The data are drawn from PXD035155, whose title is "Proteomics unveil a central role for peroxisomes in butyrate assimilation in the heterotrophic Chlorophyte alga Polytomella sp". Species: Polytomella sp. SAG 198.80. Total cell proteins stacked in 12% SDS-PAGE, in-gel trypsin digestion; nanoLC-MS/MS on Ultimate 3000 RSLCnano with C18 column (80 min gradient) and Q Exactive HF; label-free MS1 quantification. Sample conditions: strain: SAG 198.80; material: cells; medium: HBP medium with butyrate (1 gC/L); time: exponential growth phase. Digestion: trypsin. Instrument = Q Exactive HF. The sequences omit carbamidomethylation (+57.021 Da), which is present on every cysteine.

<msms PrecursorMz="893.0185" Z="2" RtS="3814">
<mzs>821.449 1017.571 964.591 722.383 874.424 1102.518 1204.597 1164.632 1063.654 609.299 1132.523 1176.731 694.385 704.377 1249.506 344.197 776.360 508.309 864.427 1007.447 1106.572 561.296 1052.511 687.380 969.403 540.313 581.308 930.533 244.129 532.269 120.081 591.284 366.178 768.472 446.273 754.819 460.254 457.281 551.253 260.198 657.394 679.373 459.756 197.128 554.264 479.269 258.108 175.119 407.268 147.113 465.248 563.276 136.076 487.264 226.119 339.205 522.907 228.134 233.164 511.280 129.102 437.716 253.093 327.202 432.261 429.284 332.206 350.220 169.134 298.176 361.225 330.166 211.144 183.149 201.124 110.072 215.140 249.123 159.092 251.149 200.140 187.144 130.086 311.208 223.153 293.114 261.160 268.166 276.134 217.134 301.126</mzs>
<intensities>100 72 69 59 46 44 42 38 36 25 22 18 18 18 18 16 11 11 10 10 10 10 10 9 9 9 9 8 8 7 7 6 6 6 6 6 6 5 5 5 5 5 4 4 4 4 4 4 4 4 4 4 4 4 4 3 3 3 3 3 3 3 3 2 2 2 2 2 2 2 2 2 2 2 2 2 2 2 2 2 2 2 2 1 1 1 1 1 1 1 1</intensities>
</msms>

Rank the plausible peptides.
AATIDHLVPVFLTFLK [0.99]

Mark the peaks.
110.07 → imm(H)
120.08 → imm(F)
129.10 → y1-H2O
130.09 → y1-NH3
147.11 → y1
169.13 → internal VP-CO
187.14 → internal TI-CO
197.13 → internal VP
215.14 → internal TI
223.15 → internal HL-CO
226.12 → b3-H2O
233.16 → internal FL-CO
244.13 → b3
249.12 → internal TF
251.15 → internal HL
253.09 → internal DH
260.20 → y2
261.16 → internal FL
330.17 → internal TID
339.21 → b4-H2O
344.20 → internal PVF
350.22 → internal HLV
366.18 → internal IDH
407.27 → y3
457.28 → internal PVFL
459.76 → b9^2
465.25 → internal DHLV
508.31 → y4
591.28 → b6-H2O
609.30 → b6
657.39 → y11^2
694.39 → a7
704.38 → b7-H2O
722.38 → b7
768.47 → y6
821.45 → b8
964.59 → y8
1017.57 → b10
1063.65 → y9
1164.63 → b11
1176.73 → y10

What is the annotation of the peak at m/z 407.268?
At m/z 407.268: y3, corresponding to the last 3 residues (FLK), charge 1+.

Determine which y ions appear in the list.
y1, y2, y3, y4, y6, y8, y9, y10 and y11.

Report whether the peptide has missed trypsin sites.
Count: 0.

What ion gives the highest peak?
It is b8 at m/z 821.449: the first 8 residues (AATIDHLV), charge 1+.